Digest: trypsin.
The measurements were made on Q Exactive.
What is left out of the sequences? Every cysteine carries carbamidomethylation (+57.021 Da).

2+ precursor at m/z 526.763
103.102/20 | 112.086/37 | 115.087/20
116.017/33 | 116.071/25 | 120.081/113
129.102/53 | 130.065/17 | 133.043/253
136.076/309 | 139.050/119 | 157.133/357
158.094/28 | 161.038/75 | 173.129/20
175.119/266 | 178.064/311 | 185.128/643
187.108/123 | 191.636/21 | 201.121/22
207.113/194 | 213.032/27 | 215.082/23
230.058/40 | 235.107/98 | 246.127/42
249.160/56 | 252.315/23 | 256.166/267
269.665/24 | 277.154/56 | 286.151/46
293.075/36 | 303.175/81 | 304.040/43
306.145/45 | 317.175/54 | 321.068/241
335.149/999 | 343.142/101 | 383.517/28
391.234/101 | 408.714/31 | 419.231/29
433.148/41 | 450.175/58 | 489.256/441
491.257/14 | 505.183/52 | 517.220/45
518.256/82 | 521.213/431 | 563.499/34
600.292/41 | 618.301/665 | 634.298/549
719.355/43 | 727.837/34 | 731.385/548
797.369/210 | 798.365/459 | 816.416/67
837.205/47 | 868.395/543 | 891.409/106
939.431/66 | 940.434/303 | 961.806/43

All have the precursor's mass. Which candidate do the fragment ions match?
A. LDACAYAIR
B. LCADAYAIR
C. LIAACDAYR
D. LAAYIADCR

Answer: D

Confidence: 99%
Fragment ions: 112.086 -> Imm-R-NH3, 133.043 -> Imm-C(cam), 136.076 -> Imm-Y, 157.133 -> a2+, 158.094 -> y1-NH3+, 175.119 -> y1+, 185.128 -> b2+, 207.113 -> AY-CO internal, 235.107 -> AY internal, 249.160 -> YI-CO internal, 256.166 -> b3+, 277.154 -> YI internal, 306.145 -> AAY internal, 335.149 -> y2+, 391.234 -> a4+, 419.231 -> b4+, 433.148 -> y3-NH3+, 450.175 -> y3+, 518.256 -> prec-NH3++, 521.213 -> y4+, 634.298 -> y5+, 797.369 -> y6+, 868.395 -> y7+, 939.431 -> y8+
Probable co-eluting peptide: CCIEWQR (2+, m/z 526.23): 303.175 -> y2+, 321.068 -> b2+, 489.256 -> y3+, 618.301 -> y4+, 731.385 -> y5+, 891.409 -> y6+